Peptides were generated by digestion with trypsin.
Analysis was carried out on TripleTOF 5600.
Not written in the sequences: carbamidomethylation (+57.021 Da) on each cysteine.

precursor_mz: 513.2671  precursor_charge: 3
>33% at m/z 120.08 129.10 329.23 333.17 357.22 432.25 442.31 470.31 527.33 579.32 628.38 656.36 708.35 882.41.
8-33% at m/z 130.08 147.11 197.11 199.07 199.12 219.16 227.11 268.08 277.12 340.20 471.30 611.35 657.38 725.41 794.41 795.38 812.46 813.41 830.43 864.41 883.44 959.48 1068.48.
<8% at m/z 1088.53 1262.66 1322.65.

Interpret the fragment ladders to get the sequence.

The precursor sits at m/z 513.2671 with charge 3+, so the neutral mass is 1536.779 Da.

y ladder (C-terminus first), start = water + proton (19.018):
y1 147.11: +128.09 = K
y 333.17: +186.06 = a gap that fits W, or A + D, or E + G (order open)
y 432.25: +99.08 = V
y 579.32: +147.07 = F
y 708.35: +129.03 = E
y 795.38: +87.03 = S
y 882.41: +87.03 = S
y 1068.48: +186.07 = a gap that fits W, or A + D, or E + G (order open)
What remains between the final y ion and the whole peptide (MH+)? 469.31 = an unassigned stretch

The b-ion series, read from the N-terminus, with a start of 1.007 (one proton):
b 357.22: +356.21 = an unassigned stretch
b 470.31: +113.09 = L/I
b 527.33: +57.02 = G
b 656.36: +129.03 = E
b 830.43: +174.07 = maybe S + S
b 959.48: +129.05 = E

That gives <356.21>LGESSEFV<186.06>K; these steps do not settle the rest. Leu and Ile weigh the same, so both are written L.

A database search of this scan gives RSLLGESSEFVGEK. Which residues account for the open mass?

RSL accounts for the 356.21 gap (calc. 356.217).
GE accounts for the 186.06 gap (calc. 186.064).
Peptide mass: 1536.778 Da (calculated).

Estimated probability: 99%
Peak labels:
mz,ion
147.11,y1
333.17,y3
432.25,y4
579.32,y5
708.35,y6
795.38,y7
882.41,y8
1068.48,y10
357.22,b3
470.31,b4
527.33,b5
656.36,b6
830.43,b8
959.48,b9
1262.66,b12
129.10,y1-H2O
130.08,y1-NH3
864.41,y8-H2O
340.20,b3-NH3
813.41,b8-NH3
1088.53,b10-H2O
329.23,a3
442.31,a4
628.38,a6
277.12,internal EF
120.08,immonium F